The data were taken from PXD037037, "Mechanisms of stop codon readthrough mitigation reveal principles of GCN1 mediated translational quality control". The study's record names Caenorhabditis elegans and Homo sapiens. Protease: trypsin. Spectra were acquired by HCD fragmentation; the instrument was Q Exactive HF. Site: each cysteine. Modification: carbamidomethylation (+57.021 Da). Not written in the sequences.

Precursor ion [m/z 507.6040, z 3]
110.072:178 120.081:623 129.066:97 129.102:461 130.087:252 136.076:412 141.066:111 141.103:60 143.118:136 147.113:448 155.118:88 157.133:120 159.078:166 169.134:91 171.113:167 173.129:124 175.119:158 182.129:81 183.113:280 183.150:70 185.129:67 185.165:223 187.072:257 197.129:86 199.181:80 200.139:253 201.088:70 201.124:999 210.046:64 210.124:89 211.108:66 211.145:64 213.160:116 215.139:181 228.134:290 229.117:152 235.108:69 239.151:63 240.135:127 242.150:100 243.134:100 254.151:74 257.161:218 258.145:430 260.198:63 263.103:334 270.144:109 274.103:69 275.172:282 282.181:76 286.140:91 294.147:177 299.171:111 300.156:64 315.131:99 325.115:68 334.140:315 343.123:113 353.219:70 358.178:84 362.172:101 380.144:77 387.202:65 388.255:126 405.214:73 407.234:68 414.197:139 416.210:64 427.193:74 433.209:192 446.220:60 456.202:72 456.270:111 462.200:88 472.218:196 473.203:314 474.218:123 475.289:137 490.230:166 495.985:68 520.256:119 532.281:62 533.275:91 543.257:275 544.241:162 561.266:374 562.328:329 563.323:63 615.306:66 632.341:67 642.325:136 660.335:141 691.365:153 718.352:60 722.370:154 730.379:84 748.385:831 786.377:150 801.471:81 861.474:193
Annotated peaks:
147.113 y1 +K
275.172 y2 +Q
388.255 y3 +L
475.289 y4 +S
562.328 y5 +S
691.365 y6 +E
748.385 y7 +G
861.474 y8 +L
228.134 b2 +QV
490.230 b4 +FD
561.266 b5 +A
660.335 b6 +V
129.102 y1-H2O
130.087 y1-NH3
257.161 y2-H2O
258.145 y2-NH3
730.379 y7-H2O
210.124 b2-H2O
211.108 b2-NH3
358.178 b3-NH3
472.218 b4-H2O
473.203 b4-NH3
543.257 b5-H2O
544.241 b5-NH3
642.325 b6-H2O
200.139 a2
533.275 a5
632.341 a6
274.103 internal-GES
286.140 internal-DAV
300.156 internal-LGE
334.140 internal-FDA
362.172 internal-VFD
433.209 internal-VFDA
120.081 immonium F
Candidate sequences:
- QVFDAVLGESSLQK | very high
Mods: none | Calculated mass: 1519.7882 Da | Matched intensity: 49% | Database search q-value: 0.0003 | Protein: MICOS complex subunit MIC60-1 (immt-1, Q22505)